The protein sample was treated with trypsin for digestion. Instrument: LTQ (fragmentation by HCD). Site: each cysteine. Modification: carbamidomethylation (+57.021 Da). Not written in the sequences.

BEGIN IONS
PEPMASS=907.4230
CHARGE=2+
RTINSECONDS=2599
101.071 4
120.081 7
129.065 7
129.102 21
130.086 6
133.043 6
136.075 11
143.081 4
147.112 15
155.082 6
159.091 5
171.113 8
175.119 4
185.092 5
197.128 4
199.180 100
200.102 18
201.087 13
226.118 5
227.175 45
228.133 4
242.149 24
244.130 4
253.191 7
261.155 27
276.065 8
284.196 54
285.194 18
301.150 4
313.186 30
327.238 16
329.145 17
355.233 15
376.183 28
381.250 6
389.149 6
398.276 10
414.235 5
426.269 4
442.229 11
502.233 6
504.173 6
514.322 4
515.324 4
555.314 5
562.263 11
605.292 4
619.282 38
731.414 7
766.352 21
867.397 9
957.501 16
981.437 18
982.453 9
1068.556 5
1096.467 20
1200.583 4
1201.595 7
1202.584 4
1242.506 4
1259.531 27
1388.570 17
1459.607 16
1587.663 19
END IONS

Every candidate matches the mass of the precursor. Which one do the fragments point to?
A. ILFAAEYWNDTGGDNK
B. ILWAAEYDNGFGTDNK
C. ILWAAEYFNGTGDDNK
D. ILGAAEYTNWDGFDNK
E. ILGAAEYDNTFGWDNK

E

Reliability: very high, 99%
Matched peaks: {"101.071": "int. GA-CO", "120.081": "imm(F)", "129.065": "int. GA", "129.102": "y1-H2O", "130.086": "y1-NH3", "136.075": "imm(Y)", "143.081": "int. AA", "147.112": "y1", "159.091": "imm(W)", "171.113": "int. LG", "199.180": "a2", "200.102": "int. GAA", "201.087": "int. AE", "227.175": "b2", "242.149": "int. LGA", "244.130": "y2-NH3", "261.155": "y2", "284.196": "b3", "313.186": "int. LGAA", "327.238": "a4", "329.145": "int. GAAE", "355.233": "b4", "376.183": "y3", "398.276": "a5", "426.269": "b5", "555.314": "b6", "562.263": "y4", "619.282": "y5", "766.352": "y6", "867.397": "y7", "981.437": "y8", "1096.467": "y9", "1242.506": "y10-NH3", "1259.531": "y10", "1388.570": "y11", "1459.607": "y12", "1587.663": "y14"}